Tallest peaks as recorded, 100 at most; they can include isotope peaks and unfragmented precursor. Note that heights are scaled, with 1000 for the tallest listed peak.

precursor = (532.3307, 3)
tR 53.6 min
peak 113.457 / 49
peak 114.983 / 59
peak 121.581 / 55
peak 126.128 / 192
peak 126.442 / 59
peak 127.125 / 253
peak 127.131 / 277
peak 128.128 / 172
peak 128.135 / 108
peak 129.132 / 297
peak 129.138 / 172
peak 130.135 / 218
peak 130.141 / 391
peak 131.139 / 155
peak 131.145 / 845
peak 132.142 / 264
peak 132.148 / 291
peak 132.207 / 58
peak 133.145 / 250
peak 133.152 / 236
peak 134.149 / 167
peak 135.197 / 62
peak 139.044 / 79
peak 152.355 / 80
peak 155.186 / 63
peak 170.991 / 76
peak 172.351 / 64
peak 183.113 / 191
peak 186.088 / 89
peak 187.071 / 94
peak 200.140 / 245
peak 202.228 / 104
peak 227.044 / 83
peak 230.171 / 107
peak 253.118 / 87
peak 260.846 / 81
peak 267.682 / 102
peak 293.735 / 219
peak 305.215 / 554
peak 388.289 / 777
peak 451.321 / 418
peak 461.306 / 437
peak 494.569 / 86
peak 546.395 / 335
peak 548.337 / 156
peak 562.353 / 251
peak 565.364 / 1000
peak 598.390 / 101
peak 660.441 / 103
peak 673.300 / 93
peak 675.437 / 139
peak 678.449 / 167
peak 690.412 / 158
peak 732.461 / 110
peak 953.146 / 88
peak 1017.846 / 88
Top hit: LK(tmtpro)EGANINK(tmtpro) - almost certain, 99%
Chemical formula: C58[13C]14H125N15[15N]4O20; Monoisotopic mass: 1593.9699 Da; Matched intensity: 65%; Cleavages seen: 6 of 8; Measured neutral mass: 1593.970 Da; Stretches of unproven order: L1-K2, A5-N6
Identified fragments: reporter ion (126.128), reporter ion (127.125), reporter ion (127.131), reporter ion (128.128), reporter ion (128.135), reporter ion (129.132), reporter ion (129.138), reporter ion (130.135), reporter ion (130.141), reporter ion (131.139), reporter ion (131.145), reporter ion (132.142), reporter ion (132.148), reporter ion (133.145), reporter ion (133.152), reporter ion (134.149), tag ion (305.215), y1 (451.321), b2 (546.395), y2-17 (548.337), y2 (565.364), y3-18 (660.441), b3 (675.437), y3 (678.449), internal-K(tmtpro)EGA (690.412), b4 (732.461)

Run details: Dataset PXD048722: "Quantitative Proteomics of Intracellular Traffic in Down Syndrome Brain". Sample organism: Mus musculus. Experimental condition: strain: Ts65Dn x B6C3F1 offspring; material: cerebral cortex synaptic fraction; extract: Triton-insoluble synaptic fraction. Enzymatic digestion was performed using trypsin. What were the spectra measured on? Orbitrap Fusion.